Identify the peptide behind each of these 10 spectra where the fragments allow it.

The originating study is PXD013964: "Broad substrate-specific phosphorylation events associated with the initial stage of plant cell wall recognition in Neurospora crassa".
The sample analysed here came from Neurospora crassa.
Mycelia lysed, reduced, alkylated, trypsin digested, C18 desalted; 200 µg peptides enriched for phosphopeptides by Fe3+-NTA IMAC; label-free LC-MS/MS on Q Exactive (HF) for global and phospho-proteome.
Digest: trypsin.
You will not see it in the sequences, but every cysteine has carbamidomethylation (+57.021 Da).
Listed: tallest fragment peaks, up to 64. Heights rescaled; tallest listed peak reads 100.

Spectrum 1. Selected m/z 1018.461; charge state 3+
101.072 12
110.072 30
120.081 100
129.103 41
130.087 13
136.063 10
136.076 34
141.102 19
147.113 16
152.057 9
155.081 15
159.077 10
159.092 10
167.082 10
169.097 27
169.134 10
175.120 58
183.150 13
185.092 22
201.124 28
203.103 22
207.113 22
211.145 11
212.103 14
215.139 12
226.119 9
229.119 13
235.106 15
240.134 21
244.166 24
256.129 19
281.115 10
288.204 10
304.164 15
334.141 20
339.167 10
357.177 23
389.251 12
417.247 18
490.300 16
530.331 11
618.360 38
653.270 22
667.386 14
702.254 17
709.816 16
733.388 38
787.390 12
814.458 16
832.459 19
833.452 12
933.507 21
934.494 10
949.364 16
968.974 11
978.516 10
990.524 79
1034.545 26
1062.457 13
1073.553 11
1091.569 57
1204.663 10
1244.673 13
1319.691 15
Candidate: TTAT[Phospho]PPHNDSADDLFADLTGTVDQTTIR, highly likely or TTATPPHNDS[Phospho]ADDLFADLTGTVDQTTIR, less likely
The site of the modification is ambiguous.
Mods: phosphorylation on T4 | Elemental formula: C125H198N35O52P | Source protein: Oxidation resistance protein 1 (oxr1, Q7S4P1) | Residues: 286-313
Peak identities under the best match: 175.120 -> y1, 288.204 -> y2, 389.251 -> y3, 490.300 -> y4, 618.360 -> y5, 733.388 -> y6, 832.459 -> y7, 933.507 -> y8, 990.524 -> y9, 1091.569 -> y10, 1204.663 -> y11, 1319.691 -> y12, 203.103 -> b2, 702.254 -> b13++, 814.458 -> y7-H2O, 1073.553 -> y10-H2O, 185.092 -> b2-H2O, 256.129 -> b3-H2O, 357.177 -> b4-H3PO4, 653.270 -> b13-H3PO4++, 709.816 -> b14-H3PO4++, 159.077 -> int SA, 201.124 -> int TV, 215.139 -> int LT, 229.119 -> int DL, 334.141 -> int FAD, 101.072 -> imm(Q), 110.072 -> imm(H), 120.081 -> imm(F)

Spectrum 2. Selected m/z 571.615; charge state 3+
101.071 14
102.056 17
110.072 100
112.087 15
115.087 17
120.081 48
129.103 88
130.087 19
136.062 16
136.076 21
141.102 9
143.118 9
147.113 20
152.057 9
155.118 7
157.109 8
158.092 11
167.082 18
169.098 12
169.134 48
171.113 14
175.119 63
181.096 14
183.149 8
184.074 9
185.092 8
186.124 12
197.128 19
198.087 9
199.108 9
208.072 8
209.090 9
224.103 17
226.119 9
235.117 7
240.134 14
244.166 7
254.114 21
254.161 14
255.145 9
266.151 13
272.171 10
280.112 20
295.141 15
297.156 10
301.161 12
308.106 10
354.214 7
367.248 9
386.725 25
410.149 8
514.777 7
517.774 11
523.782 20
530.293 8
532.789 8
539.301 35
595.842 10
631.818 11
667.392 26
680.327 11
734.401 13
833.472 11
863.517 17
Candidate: EPS[Phospho]QLGAHISRPPSR at M+1, about even
Peak identities: 175.119 -> y1, 539.301 -> y10++, 595.842 -> y11++, 157.109 -> y1-H2O, 158.092 -> y1-NH3, 530.293 -> y10-H2O++, 209.090 -> b2-H2O, 102.056 -> a1, 199.108 -> a2, 101.071 -> imm(Q), 110.072 -> imm(H), 112.087 -> imm(R-NH3)

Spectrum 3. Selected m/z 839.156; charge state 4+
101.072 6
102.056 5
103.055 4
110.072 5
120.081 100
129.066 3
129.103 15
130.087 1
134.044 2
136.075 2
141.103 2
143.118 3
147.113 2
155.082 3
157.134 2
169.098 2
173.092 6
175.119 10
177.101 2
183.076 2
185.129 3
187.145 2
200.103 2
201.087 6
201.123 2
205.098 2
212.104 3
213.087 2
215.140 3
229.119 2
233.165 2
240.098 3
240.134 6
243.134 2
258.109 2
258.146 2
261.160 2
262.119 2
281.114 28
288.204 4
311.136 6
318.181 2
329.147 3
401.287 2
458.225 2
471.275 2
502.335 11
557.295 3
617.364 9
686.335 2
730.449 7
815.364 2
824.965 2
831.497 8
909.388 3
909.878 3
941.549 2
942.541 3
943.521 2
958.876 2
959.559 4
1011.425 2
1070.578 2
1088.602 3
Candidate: EAQASKENS[Phospho]PNAEDKTDIAALEQTLDTLIR at M+2, about even or EAQASKENSPNAEDKT[Phospho]DIAALEQTLDTLIR at M+2, less likely or EAQAS[Phospho]KENSPNAEDKTDIAALEQTLDTLIR at M+2, less likely
The site of the modification is ambiguous.
Source protein: SGF29 C-terminal domain-containing protein (NCU07174, Q1K5W3) | Residues: 63-92
Peak identities under the best match: 175.119 -> y1, 288.204 -> y2, 401.287 -> y3, 502.335 -> y4, 617.364 -> y5, 730.449 -> y6, 831.497 -> y7, 959.559 -> y8, 1088.602 -> y9, 201.087 -> b2, 329.147 -> b3, 941.549 -> y8-H2O, 942.541 -> y8-NH3, 471.275 -> y8-H2O++, 1070.578 -> y9-H2O, 183.076 -> b2-H2O, 311.136 -> b3-H2O, 102.056 -> a1, 173.092 -> a2, 458.225 -> int QTLD, 101.072 -> imm(Q)

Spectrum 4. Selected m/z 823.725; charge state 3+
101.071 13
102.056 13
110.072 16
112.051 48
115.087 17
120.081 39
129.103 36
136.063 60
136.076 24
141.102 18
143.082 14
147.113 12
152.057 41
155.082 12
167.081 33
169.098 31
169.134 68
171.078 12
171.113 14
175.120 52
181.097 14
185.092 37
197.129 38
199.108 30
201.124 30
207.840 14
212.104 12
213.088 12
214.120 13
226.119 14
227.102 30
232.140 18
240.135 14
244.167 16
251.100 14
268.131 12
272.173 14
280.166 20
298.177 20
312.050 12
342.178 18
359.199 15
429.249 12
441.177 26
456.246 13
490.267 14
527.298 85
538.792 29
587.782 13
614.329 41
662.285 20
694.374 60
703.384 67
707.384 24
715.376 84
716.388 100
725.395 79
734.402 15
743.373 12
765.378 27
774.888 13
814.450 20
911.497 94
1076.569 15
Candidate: QYTT[Phospho]PPHTFTTTTPVTSPAPSR at M+1, about even or QYTTPPHTFTTTT[Phospho]PVTSPAPSR at M+1, less likely or QY[Phospho]TTPPHTFTTTTPVTSPAPSR at M+1, less likely or QYTTPPHTFTT[Phospho]TTPVTSPAPSR at M+1, less likely
The site of the modification is ambiguous.
Peak identities under the best match: 175.120 -> y1, 359.199 -> y3, 527.298 -> y5, 614.329 -> y6, 715.376 -> y7, 814.450 -> y8, 911.497 -> y9, 456.246 -> y9++, 342.178 -> y3-NH3, 101.071 -> a1, 280.166 -> int TPV-H2O, 298.177 -> int TPV, 110.072 -> imm(H), 120.081 -> imm(F), 136.076 -> imm(Y)

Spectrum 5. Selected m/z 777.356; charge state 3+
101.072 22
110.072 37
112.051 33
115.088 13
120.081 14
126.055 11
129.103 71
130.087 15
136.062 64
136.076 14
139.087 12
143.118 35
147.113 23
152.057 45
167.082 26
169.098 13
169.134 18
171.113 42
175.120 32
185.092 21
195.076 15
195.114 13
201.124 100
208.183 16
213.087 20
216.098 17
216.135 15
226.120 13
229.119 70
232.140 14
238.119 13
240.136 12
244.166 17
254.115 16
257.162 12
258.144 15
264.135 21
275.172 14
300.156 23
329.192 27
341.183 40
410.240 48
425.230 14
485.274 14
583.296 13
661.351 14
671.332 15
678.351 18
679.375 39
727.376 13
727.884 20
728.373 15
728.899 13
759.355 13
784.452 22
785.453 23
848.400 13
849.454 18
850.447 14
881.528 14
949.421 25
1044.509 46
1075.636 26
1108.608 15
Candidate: DLASQVSKS[Phospho]PSSITTNDQDQK at M+1, about even or DLASQVSKSPSS[Phospho]ITTNDQDQK at M+1, less likely or DLASQVSKSPS[Phospho]SITTNDQDQK at M+1, less likely or DLASQVS[Phospho]KSPSSITTNDQDQK at M+1, less likely
The site of the modification is ambiguous.
Peak identities under the best match: 147.113 -> y1, 275.172 -> y2, 949.421 -> y8, 229.119 -> b2, 300.156 -> b3, 129.103 -> y1-H2O, 130.087 -> y1-NH3, 257.162 -> y2-H2O, 258.144 -> y2-NH3, 201.124 -> a2, 101.072 -> imm(Q)

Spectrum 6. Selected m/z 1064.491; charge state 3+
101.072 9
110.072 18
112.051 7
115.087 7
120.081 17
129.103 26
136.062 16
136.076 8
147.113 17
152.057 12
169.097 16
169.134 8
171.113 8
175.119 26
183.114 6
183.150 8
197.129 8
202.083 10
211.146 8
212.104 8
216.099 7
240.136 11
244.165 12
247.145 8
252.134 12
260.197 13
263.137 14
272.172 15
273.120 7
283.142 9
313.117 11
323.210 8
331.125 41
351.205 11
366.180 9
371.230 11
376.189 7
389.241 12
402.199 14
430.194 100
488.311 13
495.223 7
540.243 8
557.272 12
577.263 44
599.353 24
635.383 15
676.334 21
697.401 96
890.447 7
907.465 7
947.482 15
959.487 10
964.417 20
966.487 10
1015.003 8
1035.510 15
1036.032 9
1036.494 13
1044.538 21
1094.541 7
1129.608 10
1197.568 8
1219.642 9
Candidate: VASNANPAT[Phospho]VPPSITDS[Phospho]AHAAVFDPTNLPR at M+1, about even or VASNANPAT[Phospho]VPPS[Phospho]ITDSAHAAVFDPTNLPR at M+1, less likely or VASNANPAT[Phospho]VPPSIT[Phospho]DSAHAAVFDPTNLPR at M+1, less likely
The site of the modification is ambiguous.
Source protein: Chromatin modification-related protein (NCU03461, Q7RWJ4) | Residues: 138-167
Peak identities under the best match: 175.119 -> y1, 272.172 -> y2, 697.401 -> y6, 959.487 -> y8, 1129.608 -> y10, 171.113 -> b2, 557.272 -> b6, 947.482 -> y18-H3PO4++, 1044.538 -> y20-H3PO4++, 240.136 -> b3-H2O, 540.243 -> b6-NH3, 907.465 -> b10-H3PO4, 273.120 -> int ASN, 283.142 -> int ANP, 110.072 -> imm(H), 120.081 -> imm(F)

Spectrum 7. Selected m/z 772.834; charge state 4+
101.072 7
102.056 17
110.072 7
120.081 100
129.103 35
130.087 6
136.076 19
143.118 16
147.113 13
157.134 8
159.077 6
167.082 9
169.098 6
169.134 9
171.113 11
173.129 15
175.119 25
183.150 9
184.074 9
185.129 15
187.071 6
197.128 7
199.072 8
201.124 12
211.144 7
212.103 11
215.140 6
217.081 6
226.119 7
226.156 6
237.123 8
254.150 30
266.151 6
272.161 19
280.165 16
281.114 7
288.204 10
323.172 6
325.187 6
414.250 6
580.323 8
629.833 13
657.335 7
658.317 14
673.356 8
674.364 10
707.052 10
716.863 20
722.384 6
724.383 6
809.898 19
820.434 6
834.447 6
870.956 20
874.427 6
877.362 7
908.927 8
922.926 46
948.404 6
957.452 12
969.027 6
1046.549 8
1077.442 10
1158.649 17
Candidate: KFQDNEDAEPS[Phospho]EGESSPFEEVSRPAAR, highly likely
Mods: phosphorylation on S11 | Elemental formula: C126H191N36O53P | Source protein: Coronin (crn, Q7RXM4) | Residues: 455-481
Peak identities: 175.119 -> y1, 414.250 -> y4, 629.833 -> y11++, 673.356 -> y12++, 716.863 -> y13++, 809.898 -> y15++, 874.427 -> y16++, 877.362 -> b7, 948.404 -> b8, 1077.442 -> b9, 908.927 -> y17-H3PO4++, 957.452 -> y18-H3PO4++, 101.072 -> imm(Q), 102.056 -> imm(E), 120.081 -> imm(F)

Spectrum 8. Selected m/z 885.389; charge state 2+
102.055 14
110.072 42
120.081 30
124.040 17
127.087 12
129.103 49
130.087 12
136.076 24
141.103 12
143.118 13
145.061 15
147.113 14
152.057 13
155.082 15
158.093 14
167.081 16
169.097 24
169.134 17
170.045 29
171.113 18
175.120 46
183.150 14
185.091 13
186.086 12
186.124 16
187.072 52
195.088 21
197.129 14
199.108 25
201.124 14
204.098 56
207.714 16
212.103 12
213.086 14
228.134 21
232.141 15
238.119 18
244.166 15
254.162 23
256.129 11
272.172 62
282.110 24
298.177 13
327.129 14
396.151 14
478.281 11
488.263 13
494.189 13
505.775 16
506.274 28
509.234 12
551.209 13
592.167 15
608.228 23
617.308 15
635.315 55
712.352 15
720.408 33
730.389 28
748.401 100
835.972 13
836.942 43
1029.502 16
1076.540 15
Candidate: HGPTLELPDS[Phospho]PDGGINA, highly likely
Mods: phosphorylation on S10 | Elemental formula: C72H113N20O30P | Source protein: R3H domain-containing protein (NCU05343, V5IP92) | Residues: 467-483
Peak identities: 204.098 -> y2, 195.088 -> b2, 506.274 -> b5, 635.315 -> b6, 748.401 -> b7, 186.086 -> y2-H2O, 187.072 -> y2-NH3, 488.263 -> b5-H2O, 617.308 -> b6-H2O, 730.389 -> b7-H2O, 1029.502 -> b10-H3PO4, 478.281 -> a5, 720.408 -> a7, 228.134 -> int GGI, 238.119 -> int GPT-H2O, 256.129 -> int GPT, 327.129 -> int PDGG, 592.167 -> int PDS[Phospho]PD, 102.055 -> imm(E), 110.072 -> imm(H)

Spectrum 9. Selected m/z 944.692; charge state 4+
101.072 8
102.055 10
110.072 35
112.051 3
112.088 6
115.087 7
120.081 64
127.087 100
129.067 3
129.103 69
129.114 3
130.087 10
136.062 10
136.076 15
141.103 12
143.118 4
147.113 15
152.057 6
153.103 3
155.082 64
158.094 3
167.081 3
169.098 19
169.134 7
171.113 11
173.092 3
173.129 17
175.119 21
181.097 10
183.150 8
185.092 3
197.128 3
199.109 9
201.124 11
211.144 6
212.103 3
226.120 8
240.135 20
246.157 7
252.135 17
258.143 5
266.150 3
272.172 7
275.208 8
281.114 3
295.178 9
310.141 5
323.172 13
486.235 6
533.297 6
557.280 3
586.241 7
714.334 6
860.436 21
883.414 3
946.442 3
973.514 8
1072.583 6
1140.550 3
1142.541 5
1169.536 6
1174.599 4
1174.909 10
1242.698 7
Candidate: GPPAYANTGRDS[Phospho]LNGGDIHEEYHGLVLPTEEEKK at M+2, about even or GPPAYANT[Phospho]GRDSLNGGDIHEEYHGLVLPTEEEKK at M+2, less likely or GPPAYANT[Phospho]GRDSLN[Deamidated]GGDIHEEYHGLVLPTEEEKK at M+1, less likely
Source protein: MFS peptide transporter (NCU05079, Q7RWK5) | Residues: 26-59
Peak identities under the best match: 147.113 -> y1, 275.208 -> y2, 533.297 -> y4, 860.436 -> y7, 973.514 -> y8, 1072.583 -> y9, 1242.698 -> y11, 1140.550 -> y20++, 155.082 -> b2, 252.135 -> b3, 323.172 -> b4, 486.235 -> b5, 557.280 -> b6, 129.103 -> y1-H2O, 130.087 -> y1-NH3, 258.143 -> y4-H2O++, 1169.536 -> b12-H3PO4, 127.087 -> a2, 295.178 -> a4, 141.103 -> int PA-CO, 143.118 -> int GL-CO, 169.098 -> int PA, 171.113 -> int GL, 181.097 -> int PT-H2O, 183.150 -> int LP-CO, 199.109 -> int PT, 211.144 -> int LP, 266.150 -> int PPA, 714.334 -> int PTEEEK, 102.055 -> imm(E), 110.072 -> imm(H), 112.088 -> imm(R-NH3), 129.114 -> imm(R), 136.076 -> imm(Y)

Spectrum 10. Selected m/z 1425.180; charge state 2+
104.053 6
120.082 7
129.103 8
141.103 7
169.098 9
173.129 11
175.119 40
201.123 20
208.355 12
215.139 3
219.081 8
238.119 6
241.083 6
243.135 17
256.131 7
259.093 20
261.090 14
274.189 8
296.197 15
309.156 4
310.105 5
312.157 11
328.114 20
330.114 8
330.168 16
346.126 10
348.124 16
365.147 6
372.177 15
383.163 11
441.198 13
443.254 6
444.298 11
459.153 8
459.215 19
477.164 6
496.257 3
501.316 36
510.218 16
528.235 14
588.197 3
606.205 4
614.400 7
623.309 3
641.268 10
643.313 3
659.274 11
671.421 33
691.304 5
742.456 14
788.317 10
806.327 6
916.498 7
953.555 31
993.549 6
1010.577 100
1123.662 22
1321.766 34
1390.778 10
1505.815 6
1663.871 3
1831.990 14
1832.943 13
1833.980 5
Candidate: ISIEESMEPASADS[Phospho]PTLGPNAGLGGLVR at M+1, almost certain
Mods: phosphorylation on S14 | Elemental formula: C117H195N32O46PS | Source protein: Uncharacterized protein (NCU05575, Q7S6Y8) | Residues: 549-576
Peak identities: 175.119 -> y1, 274.189 -> y2, 444.298 -> y4, 501.316 -> y5, 614.400 -> y6, 671.421 -> y7, 742.456 -> y8, 953.555 -> y10, 1010.577 -> y11, 1123.662 -> y12, 1321.766 -> y14, 201.123 -> b2, 443.254 -> b4, 993.549 -> y11-NH3, 1390.778 -> y15-H3PO4, 1505.815 -> y16-H3PO4, 1663.871 -> y18-H3PO4, 1831.990 -> y20-H3PO4, 916.498 -> y20-H3PO4++, 296.197 -> b3-H2O, 173.129 -> a2, 141.103 -> int PA-CO, 169.098 -> int PA, 215.139 -> int TL, 219.081 -> int SM, 238.119 -> int PAS-H2O, 241.083 -> int EE-H2O, 243.135 -> int IE, 256.131 -> int PAS, 259.093 -> int EE, 261.090 -> int ME, 312.157 -> int SIE-H2O, 328.114 -> int EES-H2O, 330.114 -> int ESM-H2O, 330.168 -> int SIE, 346.126 -> int EES, 348.124 -> int ESM, 372.177 -> int IEE, 477.164 -> int EESM, 104.053 -> imm(M)